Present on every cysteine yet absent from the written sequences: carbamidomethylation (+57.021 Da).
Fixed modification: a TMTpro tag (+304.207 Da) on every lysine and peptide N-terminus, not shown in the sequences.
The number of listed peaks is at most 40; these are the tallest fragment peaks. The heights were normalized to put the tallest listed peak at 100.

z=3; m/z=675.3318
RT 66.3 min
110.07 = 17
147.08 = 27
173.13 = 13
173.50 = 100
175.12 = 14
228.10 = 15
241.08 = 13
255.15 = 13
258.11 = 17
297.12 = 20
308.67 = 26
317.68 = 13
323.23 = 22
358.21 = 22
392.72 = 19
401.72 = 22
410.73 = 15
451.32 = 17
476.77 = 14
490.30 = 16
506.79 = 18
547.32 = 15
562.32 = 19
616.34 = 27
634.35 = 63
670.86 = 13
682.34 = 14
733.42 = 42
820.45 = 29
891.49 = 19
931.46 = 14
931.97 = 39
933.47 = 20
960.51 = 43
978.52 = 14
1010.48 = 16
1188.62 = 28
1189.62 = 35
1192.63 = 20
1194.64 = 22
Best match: GQGSVSASITEGQQNEQ (99%)
Modifications: only the fixed ones
Elemental formula: C75[13C]7H135N23[15N]2O34
Calculated monoisotopic mass: 2022.9779 Da
Precursor error: -2.1 ppm
Explained intensity: 33%
Bonds covered: 8 of 16
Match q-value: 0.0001
Precursor neutral mass: 2022.974 Da
Residues the ladder does not order: G1-Q2, I9-E16
Peaks accounted for:
147.08,y(1)
258.11,y(2)-H2O
490.30,b(2)
547.32,b(3)
616.34,b(4)-H2O
634.35,b(4)
733.42,b(5)
820.45,b(6)
891.49,b(7)
960.51,b(8)-H2O
978.52,b(8)

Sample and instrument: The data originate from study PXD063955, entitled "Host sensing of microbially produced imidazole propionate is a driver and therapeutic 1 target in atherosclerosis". Organism(s): Mus musculus. Cleavage enzyme: trypsin. Instrument = Orbitrap Fusion; fragmentation = HCD.